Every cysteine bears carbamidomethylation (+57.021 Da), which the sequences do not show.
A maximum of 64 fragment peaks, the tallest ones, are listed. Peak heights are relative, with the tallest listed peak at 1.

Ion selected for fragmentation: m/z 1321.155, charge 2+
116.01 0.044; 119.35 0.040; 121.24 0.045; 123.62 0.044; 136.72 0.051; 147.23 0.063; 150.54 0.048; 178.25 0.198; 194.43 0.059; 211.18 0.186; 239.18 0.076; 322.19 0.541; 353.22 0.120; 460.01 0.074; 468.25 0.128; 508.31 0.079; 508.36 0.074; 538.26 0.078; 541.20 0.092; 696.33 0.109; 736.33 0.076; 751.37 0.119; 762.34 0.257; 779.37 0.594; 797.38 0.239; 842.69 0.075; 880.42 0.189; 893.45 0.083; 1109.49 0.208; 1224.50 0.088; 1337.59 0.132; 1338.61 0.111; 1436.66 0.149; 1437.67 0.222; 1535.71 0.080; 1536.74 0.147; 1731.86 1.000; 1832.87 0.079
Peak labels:
m/z 211.18: a2
m/z 239.18: b2
m/z 322.19: y2
m/z 353.22: b3
m/z 468.25: b4
m/z 538.26: y4
m/z 696.33: b6
m/z 751.37: y6
m/z 779.37: b7-18
m/z 797.38: b7
m/z 880.42: y7
m/z 893.45: b8-17
m/z 1109.49: y9
m/z 1224.50: y10
m/z 1337.59: y11
m/z 1436.66: y12
m/z 1437.67: y12 M+1
m/z 1731.86: y15
Matches:
  (+26.02)-VLNDNNTIPVVVLDNDENVTDFR, fairly confident, 90%
Mods: an acetaldehyde adduct on the N-terminus | Intensity explained: 71% | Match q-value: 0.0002 | Observed mass: 2640.295 Da | Order not fixed by the main ion series: V1-L2, P9-V11, N15-D16, N18-V19, T20-D21, F22-R23

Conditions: Organism(s): Prevotella intermedia ATCC 25611 = DSM 20706. Sample details: strain: ATCC 25611. Digestion protease: trypsin. What were the spectra measured on? Orbitrap Fusion Lumos.